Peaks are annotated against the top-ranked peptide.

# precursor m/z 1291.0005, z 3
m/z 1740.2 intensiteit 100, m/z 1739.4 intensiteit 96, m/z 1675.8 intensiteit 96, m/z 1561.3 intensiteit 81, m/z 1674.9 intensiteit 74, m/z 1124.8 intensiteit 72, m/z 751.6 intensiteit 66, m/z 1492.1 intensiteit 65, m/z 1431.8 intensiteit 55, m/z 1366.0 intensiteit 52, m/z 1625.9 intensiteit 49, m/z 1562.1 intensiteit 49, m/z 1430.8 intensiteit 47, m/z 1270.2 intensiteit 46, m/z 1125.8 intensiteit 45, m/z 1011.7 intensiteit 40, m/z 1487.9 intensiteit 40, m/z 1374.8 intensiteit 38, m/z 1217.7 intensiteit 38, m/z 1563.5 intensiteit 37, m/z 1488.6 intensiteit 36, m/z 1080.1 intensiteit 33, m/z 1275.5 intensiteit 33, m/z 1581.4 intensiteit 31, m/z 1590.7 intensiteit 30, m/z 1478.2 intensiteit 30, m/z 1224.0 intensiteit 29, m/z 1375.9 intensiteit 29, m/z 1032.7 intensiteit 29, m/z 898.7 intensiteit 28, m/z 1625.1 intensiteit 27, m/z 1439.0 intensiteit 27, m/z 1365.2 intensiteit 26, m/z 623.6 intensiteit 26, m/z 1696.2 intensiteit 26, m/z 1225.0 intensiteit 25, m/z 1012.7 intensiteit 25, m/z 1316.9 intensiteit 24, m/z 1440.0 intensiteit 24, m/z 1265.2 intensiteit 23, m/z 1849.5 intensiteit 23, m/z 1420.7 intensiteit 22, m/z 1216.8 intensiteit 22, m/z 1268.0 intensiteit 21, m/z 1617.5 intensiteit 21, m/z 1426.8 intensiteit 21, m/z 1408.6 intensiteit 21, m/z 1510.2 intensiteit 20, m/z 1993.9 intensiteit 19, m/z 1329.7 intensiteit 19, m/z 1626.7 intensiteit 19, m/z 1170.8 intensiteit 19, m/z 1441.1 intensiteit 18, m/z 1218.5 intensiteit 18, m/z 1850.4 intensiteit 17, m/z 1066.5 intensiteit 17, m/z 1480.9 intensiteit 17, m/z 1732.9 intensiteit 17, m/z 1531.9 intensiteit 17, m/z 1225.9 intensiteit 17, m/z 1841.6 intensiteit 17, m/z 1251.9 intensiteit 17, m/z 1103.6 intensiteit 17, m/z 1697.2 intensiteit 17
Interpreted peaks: 623.6 is y_5; 751.6 is y_7 +GA; 898.7 is y_8 +M[Oxidation]; 1011.7 is y_9 +L; 1124.8 is y_10 +I; 1224.0 is y_11 +V; 1439.0 is y_13 +SQ; 1696.2 is y_15 +WA; 1265.2 is y_23 2+; 1430.8 is b_27 2+; 1561.3 is b_29 2+ +LM[Oxidation]; 1625.1 is b_31 2+ +GA; 1739.4 is b_33 2+ +VE; 1251.9 is b_24-H2O 2+; 1012.7 is y_9 iso1; 1125.8 is y_10 iso1; 1225.0 is y_11 iso1; 1440.0 is y_13 iso1; 1697.2 is y_15 iso1
Match: EGGLDYLGNPNLVHAQSILAIWASQVILM[Oxidation]GAVEGYR 90%
PTMs: oxidation on M29
Chemical formula: C174H272N46O52S
Theoretical neutral mass: 3869.9774 Da
Source protein: Chlorophyll a-b binding protein, chloroplastic (Lhcb2-1, D8SUF1)
Residues: 142-177
Organism: Selaginella moellendorffii
Neutral mass: 3869.980 Da
Residues the ladder does not order: E1-V13, H14-I21, W22-A23, S24-Q25, G30-A31, V32-E33, G34-R36

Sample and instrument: The sample analysed here came from Selaginella moellendorffii. Sample conditions: run type: fraction series; material: green tissue; extract: native protein extract, size exclusion chromatography; fraction: SEC fraction 04. The digesting enzyme was trypsin. Note that the instrument was Orbitrap Fusion Lumos. Fragments were measured at unit resolution, so match them within 0.5 m/z.